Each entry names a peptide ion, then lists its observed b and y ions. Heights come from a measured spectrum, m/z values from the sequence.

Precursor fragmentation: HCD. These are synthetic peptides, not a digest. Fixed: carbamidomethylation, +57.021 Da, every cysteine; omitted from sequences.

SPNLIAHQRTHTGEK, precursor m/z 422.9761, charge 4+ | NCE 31
147.113	18	y1
185.092	18	b2
276.155	4	y2
299.135	3	b3
333.177	14	y3
365.188	11	y9+++
388.867	16	y10+++
412.219	4	b4
414.720	4	y7++
426.562	14	y11+++
434.225	18	y4
464.257	15	y12+++
478.749	25	y8++
502.271	12	y13+++
534.622	9	y14+++
547.279	44	y9++
571.283	3	y5
582.797	100	y10++
639.339	81	y11++
672.331	3	y6
695.881	18	y12++
752.903	18	y13++
828.432	5	y7
956.491	6	y8
1093.550	2	y9
1164.587	1	y10

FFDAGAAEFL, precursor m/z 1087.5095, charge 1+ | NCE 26
279.170	19	y2
410.171	31	b3
481.208	13	b4
538.230	11	b5
607.309	9	y6
609.267	61	b6
678.346	11	y7
680.304	57	b7
793.373	6	y8
809.346	100	b8
956.415	33	b9

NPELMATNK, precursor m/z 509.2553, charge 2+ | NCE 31
147.113	26	y1
212.103	23	b2
261.156	18	y2
341.146	17	b3
362.203	22	y3
433.241	63	y4
452.234	100	y8++
454.230	8	b4
564.281	57	y5
585.270	3	b5
677.365	56	y6
806.408	39	y7
903.460	9	y8

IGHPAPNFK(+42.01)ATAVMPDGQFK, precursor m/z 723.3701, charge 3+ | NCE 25
147.113	4	y1
294.181	4	y2
308.172	10	b3
346.174	17	y6++
411.694	14	y7++
476.262	5	b5
479.261	11	y4
502.769	35	b9++
538.288	20	b10++
588.812	22	b11++
624.330	37	b12++
673.864	25	b13++
687.357	3	b7
691.341	100	y6
739.385	6	b14++
822.381	60	y7
834.426	15	b8
921.450	68	y8
992.487	29	y9
1004.531	9	b9
1075.568	16	b10
1093.535	37	y10
1164.572	26	y11
1247.653	4	b12

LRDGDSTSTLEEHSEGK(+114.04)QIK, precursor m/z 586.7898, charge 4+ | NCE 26
147.113	7	y1
279.138	5	b5++
322.654	5	b6++
373.177	10	b7++
467.217	3	b9++
471.244	5	y11+++
504.927	8	y12+++
520.778	7	y8++
533.937	16	y13+++
557.268	20	b5
567.620	5	y14+++
585.299	13	y9++
644.300	28	b6
649.820	43	y10++
687.415	5	y5
706.362	76	y11++
745.348	22	b7
756.886	84	y12++
800.402	100	y13++
816.457	4	y6
832.380	9	b8
850.926	6	y14++
903.489	5	y7
933.427	7	b9
1040.548	3	y8

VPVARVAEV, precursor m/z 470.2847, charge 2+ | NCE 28
118.086	4	y1
197.128	12	b2
247.129	1	y2
411.745	5	b8++
420.751	100	y8++
523.335	1	b5
573.336	2	y5
644.373	19	y6
693.441	2	b7
743.441	22	y7
822.483	3	b8
840.494	15	y8

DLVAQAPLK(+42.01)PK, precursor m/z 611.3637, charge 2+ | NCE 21
229.118	63	b2
244.166	40	y2
328.187	67	b3
399.224	32	b4
412.255	9	y7++
414.271	5	y3
447.774	13	y8++
497.308	36	y9++
527.282	17	b5
598.320	36	b6
624.408	88	y5
695.445	71	y6
823.504	56	y7
894.541	100	y8
978.562	28	b9
993.609	14	y9

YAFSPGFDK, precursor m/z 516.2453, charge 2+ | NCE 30
147.113	45	y1
235.108	77	b2
262.140	8	y2
282.145	8	y5++
382.176	8	b3
409.208	6	y3
466.230	7	y4
469.208	2	b4
563.282	100	y5
650.314	50	y6
797.383	90	y7
868.420	37	y8

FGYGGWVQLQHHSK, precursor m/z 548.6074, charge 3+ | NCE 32
147.113	8	y1
205.097	48	b2
234.145	24	y2
368.160	5	b3
371.204	34	y3
375.206	3	y6++
439.236	6	y7++
488.770	20	y8++
508.263	33	y4
581.809	16	y9++
610.320	28	y10++
636.321	23	y5
638.831	100	y11++
668.283	4	b6
720.363	52	y12++
748.873	82	y13++
767.351	2	b7
877.464	39	y7
976.532	30	y8
1162.612	2	y9
1219.633	1	y10
1276.655	5	y11

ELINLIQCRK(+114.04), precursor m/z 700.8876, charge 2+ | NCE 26
243.134	42	b2
261.156	8	y1
356.218	16	b3
409.719	2	y5++
417.257	10	y2
470.261	24	b4
523.282	22	y7++
577.287	33	y3
579.824	40	y8++
583.345	37	b5
636.366	5	y9++
696.429	13	b6
705.346	100	y4
818.430	89	y5
824.488	3	b7
931.514	33	y6
1045.557	66	y7
1140.619	6	b9
1158.641	13	y8

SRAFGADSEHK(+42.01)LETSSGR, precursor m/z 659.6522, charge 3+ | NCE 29
158.092	3	b3++
175.119	3	y1
244.140	2	b2
319.172	2	y3
406.204	9	y4
460.246	3	y8++
507.252	33	y5
528.775	49	y9++
529.736	29	b10++
590.305	2	b6
614.789	81	b11++
636.295	60	y6
636.813	32	y11++
671.331	29	b12++
705.331	39	b7
735.852	25	b13++
749.379	100	y7
758.355	9	y14++
786.376	2	b14++
792.363	10	b8
831.890	3	y15++
867.408	9	y16++
919.484	49	y8
921.406	49	b9
1056.543	10	y9
1058.465	17	b10